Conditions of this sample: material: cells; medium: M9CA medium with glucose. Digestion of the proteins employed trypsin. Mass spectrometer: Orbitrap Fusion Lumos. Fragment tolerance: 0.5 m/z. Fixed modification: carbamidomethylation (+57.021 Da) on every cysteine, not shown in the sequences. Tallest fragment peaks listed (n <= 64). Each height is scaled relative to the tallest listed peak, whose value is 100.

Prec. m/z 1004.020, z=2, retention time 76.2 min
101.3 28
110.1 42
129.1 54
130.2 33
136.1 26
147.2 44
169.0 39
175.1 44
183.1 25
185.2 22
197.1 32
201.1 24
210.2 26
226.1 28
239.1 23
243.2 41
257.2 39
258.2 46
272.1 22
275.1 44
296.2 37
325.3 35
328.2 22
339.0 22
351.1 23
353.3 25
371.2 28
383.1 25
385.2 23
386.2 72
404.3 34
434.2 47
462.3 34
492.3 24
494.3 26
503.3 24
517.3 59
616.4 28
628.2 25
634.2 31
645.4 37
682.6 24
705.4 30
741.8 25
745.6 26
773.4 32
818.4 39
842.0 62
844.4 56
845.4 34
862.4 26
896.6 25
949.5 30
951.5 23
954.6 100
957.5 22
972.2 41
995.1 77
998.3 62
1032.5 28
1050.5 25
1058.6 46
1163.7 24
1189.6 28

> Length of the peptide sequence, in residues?
18 residues long.

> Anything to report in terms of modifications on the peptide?
No, none to report.

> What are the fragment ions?
mz,ion
110.1,Imm-H
129.1,y1-H2O
147.2,y1
169.0,a2
197.1,b2
257.2,y2-H2O
275.1,y2
325.3,b3
404.3,y3
434.2,a4
462.3,b4
517.3,y4
616.4,b6-H2O
634.2,b6
645.4,y5
705.4,b7
773.4,y6 or y14++
818.4,b8
842.0,y15++
844.4,y7
845.4,y7 13C
949.5,b9
954.6,y17++
957.5,y8
995.1,p-H2O++
1032.5,b10-H2O
1050.5,b10
1058.6,y9
1163.7,b11
1189.6,y10

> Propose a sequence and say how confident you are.
VPQHGDALMTIAQQLEQK [high, 99%]

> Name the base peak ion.
At m/z 954.6 the ion is y17++, which denotes the last 17 residues (PQHGDALMTIAQQLEQK), charge 2+.

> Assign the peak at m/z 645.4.
The identity of the m/z 645.4 peak is y5: the last 5 residues (QLEQK), charge 1+.